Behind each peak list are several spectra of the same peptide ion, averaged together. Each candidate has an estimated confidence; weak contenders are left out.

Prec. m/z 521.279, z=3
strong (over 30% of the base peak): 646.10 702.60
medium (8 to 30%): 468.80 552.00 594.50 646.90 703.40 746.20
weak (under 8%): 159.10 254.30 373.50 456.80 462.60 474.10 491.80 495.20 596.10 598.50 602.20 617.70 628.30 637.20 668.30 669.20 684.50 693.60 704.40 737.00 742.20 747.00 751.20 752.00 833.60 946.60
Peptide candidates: {"ASITSGVIESYGLHK": "confident, 99%"}
Molecular formula: C69H112N18O23 | Cleavages seen: 6 of 14 | From protein: Urease (ure1, O00084) | Residues: 763-777 | Organism: Schizosaccharomyces pombe
Ion assignments: 646.10 is y(12)(2+), 702.60 is y(13)(2+), 468.80 is y(13)(3+), 746.20 is y(14)(2+), 552.00 is y(10)(2+), 693.60 is y(13)-18(2+), 737.00 is y(14)-18(2+), 254.30 is b(3)-18, 598.50 is b(7)-18, 833.60 is y(7), 946.60 is y(8)

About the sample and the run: Sample source (organism): Schizosaccharomyces pombe. Precursors were fragmented using CID. Fragment masses are of low resolution, good to about 0.5 m/z.